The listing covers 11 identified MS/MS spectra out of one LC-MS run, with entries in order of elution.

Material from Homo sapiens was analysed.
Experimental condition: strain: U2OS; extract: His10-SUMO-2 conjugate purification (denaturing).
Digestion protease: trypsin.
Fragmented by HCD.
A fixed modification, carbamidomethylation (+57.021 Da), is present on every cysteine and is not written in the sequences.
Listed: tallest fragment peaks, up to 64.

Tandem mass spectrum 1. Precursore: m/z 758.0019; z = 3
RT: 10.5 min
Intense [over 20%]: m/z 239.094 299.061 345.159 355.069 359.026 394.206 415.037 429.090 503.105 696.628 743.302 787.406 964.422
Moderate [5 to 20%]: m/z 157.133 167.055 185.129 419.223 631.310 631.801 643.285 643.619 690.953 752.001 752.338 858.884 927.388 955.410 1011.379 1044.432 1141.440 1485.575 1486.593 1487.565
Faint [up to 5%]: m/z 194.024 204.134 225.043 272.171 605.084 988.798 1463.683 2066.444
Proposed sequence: ALCPDHDSDSSGKDPRN[+0.9840]SQGK 85%
Calculated mass: 2270.9822 Da
Share of listed intensity explained: 56%
From protein: Zinc transporter ZIP6 (SLC39A6, Q13433)
Fragment assignments: 394.206 y7 2+, 964.422 y18 2+, 696.628 y19 3+, 787.406 y7, 743.302 b14 2+, 345.159 b3, 1485.575 b14, 643.619 y18 3+ isotope, 752.338 precursor-H2O 3+ isotope, 419.223 y4, 955.410 y18-H2O 2+, 752.001 precursor-H2O 3+, 1044.432 y19 2+, 631.310 y12 2+, 643.285 y18 3+, 927.388 b17 2+, 185.129 b2, 1011.379 b9, 157.133 a2, 1463.683 y14, 204.134 y2

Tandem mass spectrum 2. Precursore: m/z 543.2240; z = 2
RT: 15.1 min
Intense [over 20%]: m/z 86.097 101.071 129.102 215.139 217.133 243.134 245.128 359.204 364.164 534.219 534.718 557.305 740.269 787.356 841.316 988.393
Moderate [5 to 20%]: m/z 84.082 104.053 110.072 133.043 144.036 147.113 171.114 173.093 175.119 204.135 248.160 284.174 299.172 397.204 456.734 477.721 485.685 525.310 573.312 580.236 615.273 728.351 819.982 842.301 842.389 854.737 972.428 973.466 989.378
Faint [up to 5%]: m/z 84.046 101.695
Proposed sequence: PFTCSECGK 99%
Calculated mass: 1084.4318 Da
Share of listed intensity explained: 52%
Fragment assignments: 841.316 y7, 217.133 a2, 988.393 y8, 245.128 b2, 534.718 precursor-NH3 2+, 534.219 precursor-H2O 2+, 129.102 y1-H2O, 364.164 y3, 740.269 y6, 84.082 K-NH3 immonium, 147.113 y1, 580.236 y5, 485.685 y8-H2O 2+, 204.135 y2, 133.043 C(cam) immonium, 84.046 E-H2O immonium

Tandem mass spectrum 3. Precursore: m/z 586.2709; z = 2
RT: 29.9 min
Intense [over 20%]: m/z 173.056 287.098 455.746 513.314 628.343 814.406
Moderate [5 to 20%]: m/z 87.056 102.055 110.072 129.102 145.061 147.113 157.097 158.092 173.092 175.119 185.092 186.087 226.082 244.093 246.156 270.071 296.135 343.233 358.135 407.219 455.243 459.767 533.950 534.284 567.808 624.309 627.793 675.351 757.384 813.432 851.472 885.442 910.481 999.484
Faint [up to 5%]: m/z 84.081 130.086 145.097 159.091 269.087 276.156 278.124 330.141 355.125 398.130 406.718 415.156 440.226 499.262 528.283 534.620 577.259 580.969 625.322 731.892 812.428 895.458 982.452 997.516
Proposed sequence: [+43.0058]-ENAGEDPGLAR 99%
Calculated mass: 1170.5265 Da
Share of listed intensity explained: 61%
From protein: Dermcidin (DCD, P81605)
Fragment assignments: 513.314 y5, 814.406 y8, 287.098 b2, 173.056 b1, 628.343 y6, 358.135 b3, 885.442 y9, 145.061 a1, 186.087 int NA, 102.055 E immonium, 757.384 y7, 158.092 y1-NH3, 246.156 y2, 999.484 y10, 87.056 N immonium, 175.119 y1, 270.071 b2-NH3, 577.259 precursor-H2O 2+, 982.452 y10-NH3, 269.087 b2-H2O, 415.156 b4, 398.130 b4-NH3, 330.141 a3

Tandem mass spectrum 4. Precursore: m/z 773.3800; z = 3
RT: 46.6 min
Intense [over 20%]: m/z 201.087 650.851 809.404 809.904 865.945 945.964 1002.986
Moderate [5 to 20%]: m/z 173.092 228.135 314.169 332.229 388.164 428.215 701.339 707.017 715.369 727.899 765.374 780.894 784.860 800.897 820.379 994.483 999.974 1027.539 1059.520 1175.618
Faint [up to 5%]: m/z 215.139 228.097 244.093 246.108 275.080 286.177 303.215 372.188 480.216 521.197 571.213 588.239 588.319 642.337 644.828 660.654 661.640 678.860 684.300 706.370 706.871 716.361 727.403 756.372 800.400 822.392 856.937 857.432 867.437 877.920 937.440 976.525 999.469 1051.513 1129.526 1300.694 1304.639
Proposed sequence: AELNCLGMEPVQTANSRN[+0.9840]GKK 95%
Calculated mass: 2317.1155 Da
Share of listed intensity explained: 78%
From protein: Chromodomain-helicase-DNA-binding protein 8 (CHD8, Q9HCK8)
Fragment assignments: 809.904 y15 2+ isotope, 809.404 y15 2+, 865.945 y16 2+, 201.087 b2, 945.964 y17 2+, 1002.986 y18 2+, 650.851 y12 2+, 173.092 a2, 332.229 y3, 780.894 y14 2+, 800.897 y15-NH3 2+, 1059.520 y19 2+, 388.164 int LNC, 228.135 int LN, 715.369 y13 2+, 701.339 b6, 428.215 b4, 994.483 y18-NH3 2+, 314.169 b3, 1300.694 y12, 588.239 b5, 706.871 y13-NH3 2+, 275.080 int NC, 706.370 y13-H2O 2+, 571.213 b5-NH3, 937.440 y17-NH3 2+, 642.337 y12-NH3 2+, 857.432 y16-NH3 2+, 800.400 y15-H2O 2+, 684.300 b6-NH3, 976.525 y9, 856.937 y16-H2O 2+, 286.177 a3

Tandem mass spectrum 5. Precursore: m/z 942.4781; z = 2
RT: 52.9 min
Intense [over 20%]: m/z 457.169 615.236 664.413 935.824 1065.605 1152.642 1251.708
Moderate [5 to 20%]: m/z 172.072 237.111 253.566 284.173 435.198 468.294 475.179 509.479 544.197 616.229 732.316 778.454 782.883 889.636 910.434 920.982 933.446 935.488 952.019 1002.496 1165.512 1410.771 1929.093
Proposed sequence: [+43.0058]-QSSESAVSSTVNPVAIHK 99%
Calculated mass: 1882.9385 Da
Share of listed intensity explained: 67%
From protein: Zinc finger protein GLI2 (GLI2, P10070)
Fragment assignments: 1152.642 y11, 615.236 b6-H2O, 1065.605 y10, 1251.708 y12, 664.413 y6, 457.169 b4-H2O, 468.294 y4, 544.197 b5-H2O, 475.179 b4, 172.072 b1, 778.454 y7, 616.229 b6-NH3, 284.173 y2, 732.316 b7

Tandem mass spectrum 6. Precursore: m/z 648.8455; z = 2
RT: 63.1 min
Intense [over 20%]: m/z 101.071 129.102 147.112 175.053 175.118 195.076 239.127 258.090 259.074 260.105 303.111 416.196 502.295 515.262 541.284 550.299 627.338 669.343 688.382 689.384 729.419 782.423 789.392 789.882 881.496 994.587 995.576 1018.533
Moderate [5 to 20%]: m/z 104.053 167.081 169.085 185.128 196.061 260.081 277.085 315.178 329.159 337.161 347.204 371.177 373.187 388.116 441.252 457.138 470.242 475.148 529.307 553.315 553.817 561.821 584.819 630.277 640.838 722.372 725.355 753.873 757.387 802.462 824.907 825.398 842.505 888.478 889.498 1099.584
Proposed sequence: [+43.0058]-MQIVLQGHATR 99%
Calculated mass: 1295.6768 Da
Share of listed intensity explained: 43%
From protein: Zinc finger protein 143 (ZNF143, P52747)
Fragment assignments: 303.111 b2, 881.496 y8, 782.423 y7, 416.196 b3, 669.343 y6, 541.284 y5, 994.587 y9, 101.071 Q immonium, 515.262 b4, 175.053 b1, 175.118 y1, 441.252 y8 2+, 561.821 y10 2+, 104.053 M immonium, 347.204 y3

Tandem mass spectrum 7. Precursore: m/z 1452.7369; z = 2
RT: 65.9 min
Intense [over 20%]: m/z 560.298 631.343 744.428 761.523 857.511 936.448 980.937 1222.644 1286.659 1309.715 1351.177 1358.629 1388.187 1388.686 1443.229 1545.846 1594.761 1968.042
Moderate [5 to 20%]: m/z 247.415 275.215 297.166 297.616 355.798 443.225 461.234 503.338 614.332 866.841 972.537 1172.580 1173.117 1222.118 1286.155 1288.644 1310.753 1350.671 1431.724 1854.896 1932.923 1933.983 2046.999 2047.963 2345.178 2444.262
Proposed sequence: VVEINHEDLGHDHVSHLDILAVQEGK selected as M+1 90%
Calculated mass: 2902.4573 Da
Share of listed intensity explained: 68%
From protein: Zinc transporter ZIP10 (SLC39A10, Q9ULF5)
Fragment assignments: 1443.229 precursor-H2O 2+, 1351.177 b24 2+ isotope, 936.448 b8, 1358.629 b12, 857.511 y8, 1545.846 y14, 631.343 y6, 1968.042 y18, 1286.659 b23 2+ isotope, 744.428 y7, 560.298 y5, 1309.715 y12, 1594.761 b14, 461.234 y4, 1350.671 b24 2+, 1172.580 b21 2+, 1286.155 b23 2+, 972.537 y9, 2046.999 b18, 1288.644 y23 2+, 1222.118 b22 2+, 443.225 y4-H2O

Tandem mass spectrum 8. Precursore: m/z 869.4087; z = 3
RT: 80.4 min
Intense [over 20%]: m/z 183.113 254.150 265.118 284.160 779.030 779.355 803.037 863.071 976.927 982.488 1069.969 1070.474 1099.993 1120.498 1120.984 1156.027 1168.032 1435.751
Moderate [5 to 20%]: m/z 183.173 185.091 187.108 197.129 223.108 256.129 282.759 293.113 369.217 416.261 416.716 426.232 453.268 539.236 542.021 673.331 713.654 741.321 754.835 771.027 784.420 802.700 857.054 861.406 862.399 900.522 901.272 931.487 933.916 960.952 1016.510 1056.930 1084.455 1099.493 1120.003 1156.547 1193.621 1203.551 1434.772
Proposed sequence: VTAPVWSCQSCYHVFHLNCIK 90%
Calculated mass: 2605.2028 Da
Share of listed intensity explained: 35%
From protein: Transcriptional repressor NF-X1 (NFX1, Q12986)
Fragment assignments: 1070.474 y16 2+ isotope, 1069.969 y16 2+, 976.927 y15 2+, 1168.032 y18 2+, 183.113 b2-H2O, 803.037 y19 3+ isotope, 254.150 b3-H2O, 802.700 y19 3+, 931.487 y7, 1099.493 b10-NH3, 1203.551 y19 2+, 369.217 b4, 784.420 y6

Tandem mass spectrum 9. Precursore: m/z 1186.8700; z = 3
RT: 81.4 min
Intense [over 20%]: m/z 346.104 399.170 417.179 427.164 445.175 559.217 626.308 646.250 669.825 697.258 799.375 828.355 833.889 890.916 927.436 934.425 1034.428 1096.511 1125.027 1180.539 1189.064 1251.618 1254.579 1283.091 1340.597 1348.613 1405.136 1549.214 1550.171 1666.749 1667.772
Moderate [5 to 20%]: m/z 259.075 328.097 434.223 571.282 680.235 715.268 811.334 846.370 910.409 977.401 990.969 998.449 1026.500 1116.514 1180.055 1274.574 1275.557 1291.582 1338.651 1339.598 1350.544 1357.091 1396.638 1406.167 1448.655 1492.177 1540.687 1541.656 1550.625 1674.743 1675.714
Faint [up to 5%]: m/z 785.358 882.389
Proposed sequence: QM[+15.9949]SVNSSIMGMQGPNLSNPCASPQVQPMHSEAK 99%
Calculated mass: 3557.5830 Da
Share of listed intensity explained: 78%
From protein: Cyclic AMP-responsive element-binding protein 5 (CREB5, Q02930)
Fragment assignments: 833.889 y15 2+, 646.250 b6-NH3, 1283.091 y24 2+, 1125.027 y21 2+, 1348.613 y25 2+, 799.375 y7, 1096.511 y20 2+, 626.308 y11 2+, 445.175 b4-NH3, 559.217 b5-NH3, 669.825 y12 2+, 1180.539 y22-NH3 2+, 1189.064 y22 2+, 890.916 y16 2+, 346.104 b3-NH3, 1666.749 y15, 934.425 y17 2+, 1251.618 y11, 927.436 y8, 1549.214 y29 2+, 1254.579 y23 2+, 1034.428 b10-NH3, 1405.136 y26 2+, 1448.655 y27 2+, 910.409 y8-NH3, 1540.687 y29-NH3 2+, 259.075 b2-NH3, 1492.177 y28 2+, 1338.651 y12, 1274.574 y24-NH3 2+, 1116.514 y21-NH3 2+, 977.401 b9-NH3, 1180.055 y22-H2O 2+, 990.969 y18 2+, 434.223 y4, 1339.598 y25-H2O 2+, 1026.500 y9, 846.370 b8-NH3, 1350.544 b13-NH3, 571.282 y5, 1396.638 y26-NH3 2+, 1674.743 b16-NH3, 882.389 y16-NH3 2+, 785.358 y14 2+

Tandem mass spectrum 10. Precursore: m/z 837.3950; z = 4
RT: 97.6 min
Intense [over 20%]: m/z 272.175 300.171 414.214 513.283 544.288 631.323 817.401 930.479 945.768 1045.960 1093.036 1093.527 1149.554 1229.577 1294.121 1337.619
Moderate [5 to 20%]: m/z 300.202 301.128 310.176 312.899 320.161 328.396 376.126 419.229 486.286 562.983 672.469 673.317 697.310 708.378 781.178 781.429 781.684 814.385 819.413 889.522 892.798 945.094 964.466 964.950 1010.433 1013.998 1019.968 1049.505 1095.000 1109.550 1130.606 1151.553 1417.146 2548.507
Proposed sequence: IWNVCSGACLSAVDAHSQVCSILWSPHYK selected as M+1 90%
Calculated mass: 3344.5529 Da
Share of listed intensity explained: 61%
From protein: Cell division cycle protein 20 homolog (CDC20, Q12834)
Fragment assignments: 817.401 y6, 300.171 b2, 930.479 y7, 631.323 y5, 414.214 b3, 1093.036 y19 2+, 544.288 y4, 1149.554 y20 2+, 272.175 a2, 1229.577 y21 2+, 513.283 b4, 945.094 y25 3+, 1013.998 y17 2+, 1417.146 y25 2+, 301.128 int WN, 964.466 y16 2+, 1049.505 y18 2+, 1130.606 y9, 1019.968 b19-NH3 2+, 673.317 b5, 376.126 int CSGA, 310.176 y2

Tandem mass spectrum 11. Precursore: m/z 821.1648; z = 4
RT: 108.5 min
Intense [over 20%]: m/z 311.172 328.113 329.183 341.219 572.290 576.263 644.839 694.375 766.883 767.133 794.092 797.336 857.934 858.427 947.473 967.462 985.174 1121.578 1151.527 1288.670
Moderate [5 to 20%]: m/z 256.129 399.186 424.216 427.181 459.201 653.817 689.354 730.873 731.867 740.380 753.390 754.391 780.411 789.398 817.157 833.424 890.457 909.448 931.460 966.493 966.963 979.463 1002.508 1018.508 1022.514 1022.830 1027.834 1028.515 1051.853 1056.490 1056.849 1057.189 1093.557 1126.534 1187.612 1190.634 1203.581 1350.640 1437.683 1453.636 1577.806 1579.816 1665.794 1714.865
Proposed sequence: LSQLDSCVHPVLAFPDDVPTSLHFQSMLK 90%
Calculated mass: 3280.6261 Da
Share of listed intensity explained: 43%
From protein: KAT8 regulatory NSL complex subunit 1 (KANSL1, Q7Z3B3)
Fragment assignments: 644.839 y11 2+, 1288.670 y11, 328.113 int PDD, 857.934 y15 2+, 985.174 y26 3+, 947.473 y25 3+, 329.183 b3, 311.172 b3-H2O, 694.375 y12 2+, 1121.578 y20 2+, 572.290 y15 3+, 890.457 y7, 1057.189 y28 3+ isotope, 427.181 int PDDV, 1437.683 b26-NH3 2+, 1714.865 y15, 931.460 y16 2+, 1187.612 b22-H2O 2+, 1056.849 y28 3+, 1027.834 y27 3+, 753.390 y6, 966.963 y17 2+